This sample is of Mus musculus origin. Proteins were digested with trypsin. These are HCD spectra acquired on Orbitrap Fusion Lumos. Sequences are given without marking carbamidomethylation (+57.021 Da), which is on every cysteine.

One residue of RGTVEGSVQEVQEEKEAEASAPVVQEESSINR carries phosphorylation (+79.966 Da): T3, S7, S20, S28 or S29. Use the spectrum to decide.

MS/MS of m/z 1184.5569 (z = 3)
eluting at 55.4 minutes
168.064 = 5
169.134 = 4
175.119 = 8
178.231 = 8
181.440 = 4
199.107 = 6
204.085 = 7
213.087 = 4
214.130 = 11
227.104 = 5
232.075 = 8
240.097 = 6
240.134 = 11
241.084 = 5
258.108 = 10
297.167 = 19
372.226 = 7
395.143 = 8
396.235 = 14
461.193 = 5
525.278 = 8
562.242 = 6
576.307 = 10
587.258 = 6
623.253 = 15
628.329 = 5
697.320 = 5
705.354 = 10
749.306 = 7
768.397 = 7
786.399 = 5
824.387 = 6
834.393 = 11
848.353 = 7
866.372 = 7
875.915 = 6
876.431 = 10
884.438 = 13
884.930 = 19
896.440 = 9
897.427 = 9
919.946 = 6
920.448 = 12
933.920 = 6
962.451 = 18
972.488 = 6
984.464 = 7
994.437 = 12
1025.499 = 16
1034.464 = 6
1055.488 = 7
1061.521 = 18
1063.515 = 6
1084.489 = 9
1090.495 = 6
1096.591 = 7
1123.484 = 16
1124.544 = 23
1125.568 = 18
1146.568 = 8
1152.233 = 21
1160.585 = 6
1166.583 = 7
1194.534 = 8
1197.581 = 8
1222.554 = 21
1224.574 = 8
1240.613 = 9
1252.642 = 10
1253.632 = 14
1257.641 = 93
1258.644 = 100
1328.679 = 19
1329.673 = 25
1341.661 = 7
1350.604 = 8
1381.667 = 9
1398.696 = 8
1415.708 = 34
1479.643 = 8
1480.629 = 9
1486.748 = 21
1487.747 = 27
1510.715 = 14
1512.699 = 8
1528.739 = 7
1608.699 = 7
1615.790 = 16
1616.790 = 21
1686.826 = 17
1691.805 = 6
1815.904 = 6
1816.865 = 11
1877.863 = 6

The residue carrying it is T3: RGT(ph)VEGSVQEVQEEKEAEASAPVVQEESSINR. When tested against b(3) at 395.143 and b(5) at 623.253, the placement at T3 holds and the placement at S7 does not. Putting the modification on T3 matches b(11) at 1222.554, y(13) at 1415.708 and y(14) at 1486.748; putting it on S20 does not. T3, not S28, is consistent with y(11) at 1257.641, y(13) at 1415.708 and y(14) at 1486.748.

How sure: very high, 99%
Marked peaks:
175.119 y(1)
214.130 b(2)
240.097 int. QE-H2O
258.108 int. QE
297.167 b(3)-H3PO4
395.143 b(3)
396.235 b(4)-H3PO4
525.278 b(5)-H3PO4
562.242 b(10)^2
576.307 y(5)
623.253 b(5)
705.354 y(6)
768.397 b(8)-H3PO4
834.393 y(7)
866.372 b(8)
884.438 b(16)-H3PO4^2
919.946 b(17)-H3PO4^2
920.448 b(17)-H3PO4^2 isotope
962.451 y(8)
972.488 y(18)^2
984.464 b(18)-H3PO4^2
994.437 b(9)
1025.499 b(10)-H3PO4
1061.521 y(9)
1123.484 b(10)
1160.585 y(10)
1222.554 b(11)
1240.613 y(11)-NH3
1257.641 y(11)
1258.644 y(11) isotope
1328.679 y(12)
1329.673 y(12) isotope
1350.604 b(12)
1381.667 b(13)-H3PO4
1398.696 y(13)-NH3
1415.708 y(13)
1479.643 b(13)
1486.748 y(14)
1487.747 y(14) isotope
1510.715 b(14)-H3PO4
1608.699 b(14)
1615.790 y(15)
1616.790 y(15) isotope
1686.826 y(16)